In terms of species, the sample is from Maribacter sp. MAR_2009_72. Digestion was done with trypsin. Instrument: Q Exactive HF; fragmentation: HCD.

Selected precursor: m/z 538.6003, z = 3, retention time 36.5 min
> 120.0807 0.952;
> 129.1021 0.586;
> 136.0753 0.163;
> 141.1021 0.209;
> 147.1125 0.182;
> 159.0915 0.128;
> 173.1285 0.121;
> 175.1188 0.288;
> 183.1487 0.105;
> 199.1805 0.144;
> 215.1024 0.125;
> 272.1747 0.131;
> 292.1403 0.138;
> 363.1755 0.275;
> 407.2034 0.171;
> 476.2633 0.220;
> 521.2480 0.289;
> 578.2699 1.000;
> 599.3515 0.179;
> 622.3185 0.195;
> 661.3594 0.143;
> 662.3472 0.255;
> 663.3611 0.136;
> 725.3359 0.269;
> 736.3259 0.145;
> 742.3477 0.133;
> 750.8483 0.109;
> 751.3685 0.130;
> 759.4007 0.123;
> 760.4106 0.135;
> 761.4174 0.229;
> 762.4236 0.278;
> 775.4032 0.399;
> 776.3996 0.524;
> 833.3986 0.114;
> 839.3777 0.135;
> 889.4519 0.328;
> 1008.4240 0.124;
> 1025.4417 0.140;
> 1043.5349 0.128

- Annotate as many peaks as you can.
  578.2699 = y5, 120.0807 = immonium F, 775.4032 = b8, 889.4519 = b9, 521.2480 = y4, 175.1188 = y1, 363.1755 = y6²⁺, 725.3359 = y6, 476.2633 = b5, 407.2034 = y3, 1025.4417 = y9, 292.1403 = internal-PGH, 839.3777 = y7, 742.3477 = y14-NH3²⁺, 1008.4240 = y9-NH3, 750.8483 = y14²⁺, 183.1487 = a2

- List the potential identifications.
    IPGHALGENFGNTMR, 0.99

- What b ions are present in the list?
  b5, b8 and b9.